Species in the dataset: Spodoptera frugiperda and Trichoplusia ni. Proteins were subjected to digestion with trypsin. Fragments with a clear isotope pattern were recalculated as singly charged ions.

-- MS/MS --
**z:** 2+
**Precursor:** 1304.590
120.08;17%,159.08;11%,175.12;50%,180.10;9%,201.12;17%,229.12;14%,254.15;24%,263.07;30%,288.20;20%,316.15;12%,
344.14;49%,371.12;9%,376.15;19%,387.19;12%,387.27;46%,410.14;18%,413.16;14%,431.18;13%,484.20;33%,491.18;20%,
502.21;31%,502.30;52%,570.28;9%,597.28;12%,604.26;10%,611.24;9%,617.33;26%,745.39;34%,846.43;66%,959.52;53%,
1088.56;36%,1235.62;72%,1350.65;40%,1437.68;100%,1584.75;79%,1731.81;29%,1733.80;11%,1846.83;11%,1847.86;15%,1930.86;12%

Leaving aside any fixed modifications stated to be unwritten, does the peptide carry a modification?
Yes. On the peptide: oxidation on M7.

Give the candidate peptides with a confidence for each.
1. ASIDDIM(+15.99)DFFSDFELTQDDVIR: 99%

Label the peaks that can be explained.
175.12,y1
288.20,y2
387.27,y3
502.30,y4
617.33,y5
745.39,y6
846.43,y7
959.52,y8
1088.56,y9
1235.62,y10
1350.65,y11
1437.68,y12
1584.75,y13
1731.81,y14
1846.83,y15
159.08,b2
387.19,b4
502.21,b5
254.15,b3-H2O
484.20,b5-H2O
597.28,b6-H2O
201.12,SI internal
229.12,ID internal
263.07,M(+15.99)D internal
316.15,SID internal
344.14,IDD internal
376.15,DIM(+15.99) internal
410.14,M(+15.99)DF internal
431.18,SIDD internal
491.18,DDIM(+15.99) internal
120.08,F immonium

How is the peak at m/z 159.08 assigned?
For m/z 159.08, the assignment is b2: the first 2 residues (AS), charge 1+.